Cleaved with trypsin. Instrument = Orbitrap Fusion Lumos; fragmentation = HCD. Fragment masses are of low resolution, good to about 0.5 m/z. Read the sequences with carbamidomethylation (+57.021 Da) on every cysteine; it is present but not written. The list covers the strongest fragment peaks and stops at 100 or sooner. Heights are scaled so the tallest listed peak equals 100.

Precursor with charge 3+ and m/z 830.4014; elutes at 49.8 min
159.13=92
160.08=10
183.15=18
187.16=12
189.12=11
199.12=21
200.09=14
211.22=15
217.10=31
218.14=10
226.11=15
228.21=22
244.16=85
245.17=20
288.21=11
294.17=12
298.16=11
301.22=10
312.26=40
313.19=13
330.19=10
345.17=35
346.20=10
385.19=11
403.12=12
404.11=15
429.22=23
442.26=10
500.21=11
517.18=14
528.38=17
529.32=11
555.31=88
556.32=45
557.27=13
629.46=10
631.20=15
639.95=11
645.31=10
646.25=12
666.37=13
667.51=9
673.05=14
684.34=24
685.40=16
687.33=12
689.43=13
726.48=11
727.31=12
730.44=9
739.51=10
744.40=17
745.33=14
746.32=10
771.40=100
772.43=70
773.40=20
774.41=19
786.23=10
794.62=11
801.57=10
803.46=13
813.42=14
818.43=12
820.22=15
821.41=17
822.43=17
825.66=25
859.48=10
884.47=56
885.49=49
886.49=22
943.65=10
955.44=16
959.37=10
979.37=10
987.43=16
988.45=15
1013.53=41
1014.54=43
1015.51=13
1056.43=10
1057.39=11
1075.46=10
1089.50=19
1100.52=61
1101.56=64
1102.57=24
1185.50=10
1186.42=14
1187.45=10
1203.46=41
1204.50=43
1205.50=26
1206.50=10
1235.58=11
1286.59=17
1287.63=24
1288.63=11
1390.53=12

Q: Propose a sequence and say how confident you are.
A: VKCENLGGESEWSEISEPITPK (confidence 0.99)

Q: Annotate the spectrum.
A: 244.16 = y2+, 345.17 = y3+, 555.31 = y5+, 684.34 = y6+, 771.40 = y7+, 884.47 = y8+, 1013.53 = y9+, 1100.52 = y10+, 1286.59 = y11+, 228.21 = b2+, 517.18 = b4+, 631.20 = b5+, 744.40 = b6+, 987.43 = b9+, 1203.46 = b11+, 803.46 = b14++, 226.11 = y2-H2O+, 666.37 = y6-H2O+, 500.21 = b4-NH3+, 727.31 = b6-NH3+, 1056.43 = b10-H2O+, 1057.39 = b10-NH3+, 1185.50 = b11-H2O+, 159.13 = imm W